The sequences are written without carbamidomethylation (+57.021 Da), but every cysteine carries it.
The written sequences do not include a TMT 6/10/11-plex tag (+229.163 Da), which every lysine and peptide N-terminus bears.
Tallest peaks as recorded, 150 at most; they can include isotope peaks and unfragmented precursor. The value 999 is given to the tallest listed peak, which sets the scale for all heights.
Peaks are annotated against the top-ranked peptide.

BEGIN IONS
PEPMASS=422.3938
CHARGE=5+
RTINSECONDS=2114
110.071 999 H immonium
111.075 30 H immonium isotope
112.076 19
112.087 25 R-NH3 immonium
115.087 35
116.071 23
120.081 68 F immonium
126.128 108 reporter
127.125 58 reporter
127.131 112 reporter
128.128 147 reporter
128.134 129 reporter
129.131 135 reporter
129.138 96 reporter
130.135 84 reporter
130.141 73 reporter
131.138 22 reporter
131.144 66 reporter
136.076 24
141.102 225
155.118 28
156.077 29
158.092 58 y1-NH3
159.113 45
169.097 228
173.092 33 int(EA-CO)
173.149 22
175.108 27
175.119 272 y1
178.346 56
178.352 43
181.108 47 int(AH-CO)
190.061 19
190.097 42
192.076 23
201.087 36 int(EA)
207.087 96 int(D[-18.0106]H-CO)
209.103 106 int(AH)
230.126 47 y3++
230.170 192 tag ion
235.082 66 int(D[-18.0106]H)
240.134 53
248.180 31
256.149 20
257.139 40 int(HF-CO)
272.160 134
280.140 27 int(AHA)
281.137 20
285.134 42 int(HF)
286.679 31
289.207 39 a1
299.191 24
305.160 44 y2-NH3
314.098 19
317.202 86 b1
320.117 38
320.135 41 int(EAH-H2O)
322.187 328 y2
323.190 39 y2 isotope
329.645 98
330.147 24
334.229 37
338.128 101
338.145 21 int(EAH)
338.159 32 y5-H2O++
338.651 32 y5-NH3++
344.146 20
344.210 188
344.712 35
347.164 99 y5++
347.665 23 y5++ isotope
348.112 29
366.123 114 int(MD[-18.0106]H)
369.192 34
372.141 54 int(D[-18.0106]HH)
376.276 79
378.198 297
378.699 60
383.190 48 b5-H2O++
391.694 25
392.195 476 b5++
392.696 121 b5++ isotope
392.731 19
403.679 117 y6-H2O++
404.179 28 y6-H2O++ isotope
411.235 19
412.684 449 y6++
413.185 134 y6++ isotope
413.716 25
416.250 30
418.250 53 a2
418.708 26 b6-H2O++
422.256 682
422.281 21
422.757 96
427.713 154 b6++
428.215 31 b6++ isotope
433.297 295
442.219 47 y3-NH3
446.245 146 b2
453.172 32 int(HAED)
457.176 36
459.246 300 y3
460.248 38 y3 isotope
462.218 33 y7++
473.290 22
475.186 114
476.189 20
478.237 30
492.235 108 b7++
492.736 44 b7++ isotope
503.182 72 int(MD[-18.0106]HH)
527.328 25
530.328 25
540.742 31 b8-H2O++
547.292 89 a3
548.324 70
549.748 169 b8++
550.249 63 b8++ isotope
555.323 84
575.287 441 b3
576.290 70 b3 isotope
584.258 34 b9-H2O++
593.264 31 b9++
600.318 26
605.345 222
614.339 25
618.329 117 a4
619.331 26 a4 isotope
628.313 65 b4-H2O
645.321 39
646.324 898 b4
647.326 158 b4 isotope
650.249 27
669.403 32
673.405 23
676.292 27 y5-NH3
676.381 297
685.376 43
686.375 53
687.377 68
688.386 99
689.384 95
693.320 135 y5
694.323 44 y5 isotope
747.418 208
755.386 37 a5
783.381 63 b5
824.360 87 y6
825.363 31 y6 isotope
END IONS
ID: SEEAHAEDSVMD[-18.0106]HHFR, fairly confident
Mods: dehydration on D12; Molecular formula: C86[13C]4H131N26[15N]O30S; Matched intensity: 64%; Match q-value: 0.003; Precursor neutral mass: 2106.933 Da; Residues whose order the peaks leave open: D12-H13

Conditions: The study's record names Homo sapiens and Mus musculus. Experimental condition: material: patient-derived xenograft tumor; clinical group: ER-positive breast cancer; fraction: 04. Proteolytic enzyme: trypsin. Which instrument and fragmentation? LTQ Orbitrap and HCD.